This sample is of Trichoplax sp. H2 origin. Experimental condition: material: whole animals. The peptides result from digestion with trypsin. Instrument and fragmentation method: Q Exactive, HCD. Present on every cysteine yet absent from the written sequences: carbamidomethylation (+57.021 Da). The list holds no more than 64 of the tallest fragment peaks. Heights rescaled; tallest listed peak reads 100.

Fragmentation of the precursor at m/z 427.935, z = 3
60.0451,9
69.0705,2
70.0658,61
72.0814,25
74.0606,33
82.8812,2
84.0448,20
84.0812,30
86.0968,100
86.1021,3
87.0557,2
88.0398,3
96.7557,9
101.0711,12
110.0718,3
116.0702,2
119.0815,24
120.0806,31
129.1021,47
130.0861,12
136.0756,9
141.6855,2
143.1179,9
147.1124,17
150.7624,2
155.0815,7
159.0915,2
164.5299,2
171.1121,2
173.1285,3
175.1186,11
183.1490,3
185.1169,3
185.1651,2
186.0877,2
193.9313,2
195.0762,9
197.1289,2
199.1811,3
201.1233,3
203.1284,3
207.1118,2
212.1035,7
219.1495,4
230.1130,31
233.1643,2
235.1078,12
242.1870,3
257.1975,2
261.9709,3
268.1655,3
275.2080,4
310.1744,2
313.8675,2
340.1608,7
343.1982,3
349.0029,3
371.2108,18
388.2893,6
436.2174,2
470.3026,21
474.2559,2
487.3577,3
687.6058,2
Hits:
#1 TQLPGGQIVIKK 99%
Calculated monoisotopic mass: 1280.7816 Da | Source protein: Death domain-containing protein (TRIADDRAFT_24276, B3RVS2) | Precursor neutral mass: 1280.783 Da
Fragment annotation: 70.0658 [immonium P], 72.0814 [immonium V], 74.0606 [y1++], 84.0448 [immonium Q-NH3], 84.0812 [immonium K-NH3], 86.0968 [immonium L/I], 101.0711 [immonium Q], 129.1021 [y1-H2O+], 130.0861 [y1-NH3+], 147.1124 [y1+], 155.0815 [int. PG], 186.0877 [int. GQ], 212.1035 [b2-H2O+], 230.1130 [b2+], 242.1870 [int. IK], 257.1975 [y2-H2O+], 268.1655 [int. LPG], 275.2080 [y2+], 340.1608 [int. PGGQ], 343.1982 [b3+], 388.2893 [y3+], 470.3026 [y9++], 487.3577 [y4+]